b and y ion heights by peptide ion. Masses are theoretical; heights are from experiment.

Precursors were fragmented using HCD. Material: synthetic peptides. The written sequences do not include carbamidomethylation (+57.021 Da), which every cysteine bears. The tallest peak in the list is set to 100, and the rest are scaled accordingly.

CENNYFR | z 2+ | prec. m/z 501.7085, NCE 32
#1 175.119 30.1 y1
#2 290.081 20.3 b2
#3 322.187 27.7 y2
#4 357.172 0.4 y5 2+
#5 404.123 6.6 b3
#6 485.251 22.2 y3
#7 518.166 2.0 b4
#8 599.294 27.2 y4
#9 713.337 100.0 y5
#10 842.379 29.5 y6

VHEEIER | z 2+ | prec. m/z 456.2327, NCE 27
#1 175.119 9.2 y1
#2 237.135 35.2 b2
#3 366.177 7.1 b3
#4 406.698 100.0 y6 2+
#5 417.246 5.0 y3
#6 546.288 10.1 y4
#7 675.331 64.6 y5

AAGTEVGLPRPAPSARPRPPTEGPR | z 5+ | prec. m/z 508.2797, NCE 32
#1 143.081 47.2 b2
#2 175.119 9.4 y1
#3 200.103 7.4 b3
#4 272.172 2.5 y2
#5 329.193 7.9 y3
#6 377.198 6.0 y7 2+
#7 458.236 2.6 y4
#8 503.775 6.4 y9 2+
#9 529.290 6.7 y15 3+
#10 559.283 2.8 y5
#11 560.809 25.5 b12 2+
#12 581.324 9.1 y16 3+
#13 609.336 5.6 b13 2+
#14 617.344 100.0 y11 2+
#15 651.369 4.1 y18 3+
#16 670.377 31.4 y19 3+
#17 703.399 24.4 y20 3+
#18 746.414 17.5 y21 3+
#19 799.103 3.4 y23 3+

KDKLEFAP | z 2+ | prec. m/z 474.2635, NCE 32
#1 116.071 100.0 y1
#2 187.108 20.9 y2
#3 244.129 5.3 b2
#4 372.224 3.9 b3
#5 381.213 1.8 b6 2+
#6 416.732 5.3 b7 2+
#7 485.308 2.6 b4
#8 614.351 6.8 b5
#9 761.419 6.2 b6
#10 819.425 3.5 y7
#11 832.456 29.5 b7

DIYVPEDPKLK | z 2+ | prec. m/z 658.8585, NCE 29
#1 147.113 2.4 y1
#2 229.118 23.5 b2
#3 260.197 1.8 y2
#4 392.182 61.9 b3
#5 413.737 21.3 y7 2+
#6 463.271 5.1 y8 2+
#7 485.345 23.4 y4
#8 491.250 8.8 b4
#9 544.803 1.7 y9 2+
#10 600.372 3.2 y5
#11 729.414 1.4 y6
#12 826.467 100.0 y7
#13 925.535 10.8 y8
#14 1088.599 9.9 y9

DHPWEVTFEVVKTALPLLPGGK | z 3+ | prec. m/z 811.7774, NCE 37
#1 147.113 9.2 y1
#2 204.134 13.9 y2
#3 253.093 78.5 b2
#4 261.156 21.3 y3
#5 358.208 100.0 y4
#6 471.293 7.4 y5
#7 665.268 9.8 b5
#8 681.429 29.0 y7
#9 764.336 10.0 b6
#10 966.598 7.6 y10
#11 1094.693 5.6 y11
#12 1141.495 10.8 b9
#13 1240.563 10.0 b10
#14 1339.632 5.6 b11

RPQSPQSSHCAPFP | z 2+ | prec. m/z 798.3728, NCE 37
#1 116.071 9.9 y1
#2 263.139 16.1 y2
#3 503.247 73.4 b9 2+
#4 583.262 74.3 b10 2+
#5 618.781 30.7 b11 2+
#6 694.363 19.0 b6
#7 740.841 18.4 b13 2+
#8 781.395 22.4 b7
#9 868.427 100.0 b8
#10 1005.486 53.8 b9
#11 1236.554 30.4 b11

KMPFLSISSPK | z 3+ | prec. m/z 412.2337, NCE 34
#1 147.113 41.8 y1
#2 244.166 100.0 y2
#3 260.143 7.8 b2
#4 331.198 21.8 y3
#5 357.195 4.0 b3
#6 418.230 58.6 y4
#7 504.264 26.0 b4
#8 531.314 22.1 y5
#9 617.348 6.0 b5
#10 618.346 61.0 y6
#11 704.380 5.7 b6
#12 731.430 7.2 y7

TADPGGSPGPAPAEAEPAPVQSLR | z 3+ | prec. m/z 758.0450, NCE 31
#1 173.092 8.6 b2
#2 175.119 11.1 y1
#3 288.119 10.8 b3
#4 288.203 1.1 y2
#5 350.211 20.1 y6 2+
#6 375.235 3.8 y3
#7 385.730 3.3 y7 2+
#8 434.256 12.0 y8 2+
#9 442.193 1.0 b5
#10 499.215 5.5 b6
#11 503.294 5.6 y4
#12 586.247 18.6 b7
#13 602.362 2.7 y5
#14 682.862 2.1 y13 2+
#15 699.415 33.4 y6
#16 740.321 5.6 b9
#17 770.452 7.3 y7
#18 843.944 4.9 y17 2+
#19 867.505 100.0 y8
#20 908.411 16.1 b11
#21 993.008 1.0 y21 2+
#22 996.547 9.8 y9
#23 1067.584 6.3 y10
#24 1076.501 2.3 b13
#25 1196.627 2.5 y11
#26 1205.543 1.9 b14
#27 1267.664 0.9 y12
#28 1276.580 1.6 b15
#29 1364.717 4.6 y13
#30 1405.623 1.4 b16

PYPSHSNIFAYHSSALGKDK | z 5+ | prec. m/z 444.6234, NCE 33
#1 147.113 60.3 y1
#2 261.123 61.4 b2
#3 262.140 59.6 y2
#4 291.637 11.4 b5 2+
#5 390.235 12.2 y3
#6 392.175 28.5 b7 2+
#7 403.224 14.8 y8 2+
#8 447.256 100.0 y4
#9 448.717 20.9 b8 2+
#10 471.754 76.7 y9 2+
#11 553.285 29.1 y10 2+
#12 557.769 8.5 b10 2+
#13 560.340 25.8 y5
#14 588.804 48.6 y11 2+
#15 592.301 14.2 y16 3+
#16 631.377 23.6 y6
#17 653.662 10.2 y18 3+
#18 662.338 49.2 y12 2+
#19 718.409 28.3 y7
#20 805.441 62.0 y8
#21 942.500 22.0 y9
#22 1105.564 9.0 y10

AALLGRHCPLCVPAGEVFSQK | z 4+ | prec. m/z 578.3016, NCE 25
#1 143.081 1.3 b2
#2 147.113 1.7 y1
#3 255.140 4.2 y4 2+
#4 256.166 1.6 b3
#5 275.171 2.1 y2
#6 304.674 6.0 y5 2+
#7 360.219 0.1 b7 2+
#8 362.203 13.6 y3
#9 363.871 0.3 b10 3+
#10 369.195 0.5 y6 2+
#11 369.250 0.5 b4
#12 397.706 1.8 y7 2+
#13 417.215 7.3 b11 3+
#14 440.235 2.0 b8 2+
#15 450.237 1.9 b12 3+
#16 481.751 40.0 y9 2+
#17 482.588 2.3 b13 3+
#18 488.761 0.5 b9 2+
#19 506.267 0.8 b14 3+
#20 509.272 43.0 y4
#21 525.275 0.7 b15 3+
#22 545.303 9.8 b10 2+
#23 568.289 0.2 b16 3+
#24 582.372 0.3 b6
#25 601.312 0.6 b17 3+
#26 608.340 23.6 y5
#27 625.318 65.3 b11 2+
#28 647.986 0.5 y17 3+
#29 674.852 100.0 b12 2+
#30 679.345 0.3 b19 3+
#31 685.680 0.5 y18 3+
#32 716.369 0.5 y13 2+
#33 719.431 1.1 b7
#34 723.375 2.3 y19 3+
#35 723.379 2.3 b13 2+
#36 737.383 5.5 y6
#37 758.897 18.9 b14 2+
#38 787.408 20.0 b15 2+
#39 794.404 31.6 y7
#40 851.929 38.5 b16 2+
#41 865.441 11.9 y8
#42 879.462 2.3 b8
#43 901.464 6.6 b17 2+
#44 962.494 17.8 y9
#45 1089.599 0.4 b10
#46 1249.629 0.2 b11
#47 1348.698 1.2 b12

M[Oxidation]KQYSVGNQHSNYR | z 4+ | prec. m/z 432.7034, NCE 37
#1 175.119 20.7 y1
#2 270.132 7.1 y4 2+
#3 276.138 14.9 b2
#4 327.649 1.5 b5 2+
#5 338.182 12.0 y2
#6 338.662 19.9 y5 2+
#7 402.691 2.6 y6 2+
#8 404.196 22.5 b3
#9 452.225 21.2 y3
#10 459.712 7.0 y7 2+
#11 488.223 36.5 y8 2+
#12 537.757 8.6 y9 2+
#13 539.257 100.0 y4
#14 567.260 5.4 b4
#15 581.273 1.5 y10 2+
#16 654.292 4.7 b5
#17 676.316 64.4 y5
#18 804.375 12.2 y6
#19 918.418 2.6 y7
#20 975.439 11.7 y8
#21 1161.540 1.1 y10
#22 1553.680 0.8 b13